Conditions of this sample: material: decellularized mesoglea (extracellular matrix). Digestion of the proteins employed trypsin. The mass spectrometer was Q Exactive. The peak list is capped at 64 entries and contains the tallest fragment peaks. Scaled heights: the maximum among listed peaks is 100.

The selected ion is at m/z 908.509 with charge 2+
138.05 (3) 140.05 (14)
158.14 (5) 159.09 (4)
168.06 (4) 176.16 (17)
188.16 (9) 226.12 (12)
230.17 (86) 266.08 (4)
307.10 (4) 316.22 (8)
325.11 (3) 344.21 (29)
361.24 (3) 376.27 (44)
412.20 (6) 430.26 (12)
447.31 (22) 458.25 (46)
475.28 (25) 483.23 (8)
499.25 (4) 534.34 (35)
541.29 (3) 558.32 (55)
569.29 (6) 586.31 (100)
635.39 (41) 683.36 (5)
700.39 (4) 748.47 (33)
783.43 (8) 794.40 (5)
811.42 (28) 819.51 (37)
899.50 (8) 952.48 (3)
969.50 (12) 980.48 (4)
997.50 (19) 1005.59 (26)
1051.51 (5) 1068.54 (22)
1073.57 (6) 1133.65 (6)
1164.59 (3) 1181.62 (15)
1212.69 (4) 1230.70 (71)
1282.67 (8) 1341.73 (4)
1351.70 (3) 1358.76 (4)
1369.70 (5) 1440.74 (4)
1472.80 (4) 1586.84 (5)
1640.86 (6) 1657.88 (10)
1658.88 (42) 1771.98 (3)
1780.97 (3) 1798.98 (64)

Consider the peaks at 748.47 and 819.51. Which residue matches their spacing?
Between the peaks lies a gap of 71.04, matching alanine (A), for which the residue mass is 71.04.

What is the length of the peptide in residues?
It has 12 residues.

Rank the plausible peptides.
[+229.1629]-NNQPQWALTSAK[+229.1629] [high, 99%]

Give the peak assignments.
159.09 is immonium W, 226.12 is internal QP, 230.17 is intact tag, 316.22 is a(1), 344.21 is b(1), 376.27 is y(1), 412.20 is internal PQW, 430.26 is a(2), 447.31 is y(2), 458.25 is b(2), 483.23 is internal PQWA, 534.34 is y(3), 558.32 is a(3), 569.29 is b(3)-NH3, 586.31 is b(3), 635.39 is y(4), 683.36 is b(4), 748.47 is y(5), 783.43 is a(5), 794.40 is b(5)-NH3, 811.42 is b(5), 819.51 is y(6), 899.50 is precursor-H2O 2+, 969.50 is a(6), 980.48 is b(6)-NH3, 997.50 is b(6), 1005.59 is y(7), 1051.51 is b(7)-NH3, 1068.54 is b(7), 1133.65 is y(8), 1164.59 is b(8)-NH3, 1181.62 is b(8), 1212.69 is y(9)-H2O, 1230.70 is y(9), 1282.67 is b(9), 1341.73 is y(10)-NH3, 1351.70 is b(10)-H2O, 1358.76 is y(10), 1369.70 is b(10), 1440.74 is b(11), 1472.80 is y(11)

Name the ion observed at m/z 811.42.
The m/z 811.42 peak is b(5), meaning the first 5 residues (NNQPQ), charge 1+.

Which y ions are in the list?
y1, y2, y3, y4, y5, y6, y7, y8, y9, y10 and y11.

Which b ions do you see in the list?
b1, b2, b3, b4, b5, b6, b7, b8, b9, b10 and b11.

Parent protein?
Doublecortin domain-containing protein (NEMVEDRAFT_v1g94939, A7RVP9), residues 88 to 99.